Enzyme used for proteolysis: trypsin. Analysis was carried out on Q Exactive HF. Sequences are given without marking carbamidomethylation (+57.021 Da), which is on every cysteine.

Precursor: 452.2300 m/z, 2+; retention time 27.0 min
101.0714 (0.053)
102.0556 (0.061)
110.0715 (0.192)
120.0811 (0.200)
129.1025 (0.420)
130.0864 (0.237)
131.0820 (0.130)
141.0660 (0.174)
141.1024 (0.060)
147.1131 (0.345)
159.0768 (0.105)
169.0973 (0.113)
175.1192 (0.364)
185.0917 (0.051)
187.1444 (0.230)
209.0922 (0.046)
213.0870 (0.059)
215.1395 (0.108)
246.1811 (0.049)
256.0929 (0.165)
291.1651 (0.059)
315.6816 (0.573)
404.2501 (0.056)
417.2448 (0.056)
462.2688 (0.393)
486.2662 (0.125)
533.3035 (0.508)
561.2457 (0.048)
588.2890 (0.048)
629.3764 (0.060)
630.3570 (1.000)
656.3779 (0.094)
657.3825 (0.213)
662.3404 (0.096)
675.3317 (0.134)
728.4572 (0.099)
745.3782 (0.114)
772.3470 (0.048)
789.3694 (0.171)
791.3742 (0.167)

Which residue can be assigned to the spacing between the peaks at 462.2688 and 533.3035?
The interval measures 71.0347 and matches alanine (A), residue mass 71.0371.

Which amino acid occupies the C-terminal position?
Arginine, symbol R.

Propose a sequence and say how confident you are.
ASDPASSLR
Confidence: 99%

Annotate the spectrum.
a2: 131.0820
b2-H2O: 141.0660
internal PA-CO: 141.1024
b2: 159.0768
internal PA: 169.0973
y1: 175.1192
internal DP-CO: 185.0917
internal DP: 213.0870
b3-H2O: 256.0929
y6++: 315.6816
y4: 462.2688
y5: 533.3035
y6: 630.3570
y7: 745.3782